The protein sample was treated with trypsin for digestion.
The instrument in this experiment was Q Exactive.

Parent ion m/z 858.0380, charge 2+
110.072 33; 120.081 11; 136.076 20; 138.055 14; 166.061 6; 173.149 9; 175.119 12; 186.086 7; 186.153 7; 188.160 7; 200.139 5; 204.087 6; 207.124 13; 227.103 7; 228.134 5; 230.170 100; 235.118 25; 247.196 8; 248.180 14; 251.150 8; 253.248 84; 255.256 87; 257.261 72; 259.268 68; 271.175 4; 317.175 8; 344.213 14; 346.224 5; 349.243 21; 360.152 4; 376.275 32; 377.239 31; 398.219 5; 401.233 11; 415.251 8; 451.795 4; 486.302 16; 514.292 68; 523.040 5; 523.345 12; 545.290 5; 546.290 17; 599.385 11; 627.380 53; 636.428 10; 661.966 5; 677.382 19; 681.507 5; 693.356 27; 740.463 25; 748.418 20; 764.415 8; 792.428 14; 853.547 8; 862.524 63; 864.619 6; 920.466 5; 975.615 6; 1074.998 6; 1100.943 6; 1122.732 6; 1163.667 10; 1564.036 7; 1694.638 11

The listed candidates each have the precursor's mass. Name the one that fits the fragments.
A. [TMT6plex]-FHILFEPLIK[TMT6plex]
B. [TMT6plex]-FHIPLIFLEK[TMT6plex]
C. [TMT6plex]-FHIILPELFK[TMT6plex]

C, i.e. [TMT6plex]-FHIILPELFK[TMT6plex].

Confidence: near certain, 99%
Interpreted peaks: tag ion at 230.170 | b2 at 514.292 | y5 at 862.524 | b3 at 627.380 | H immonium at 110.072 | y1 at 376.275 | b1 at 377.239 | b4 at 740.463 | a1 at 349.243 | a2 at 486.302 | y2 at 523.345 | F immonium at 120.081 | a3 at 599.385 | y3 at 636.428 | b5 at 853.547 | y6 at 975.615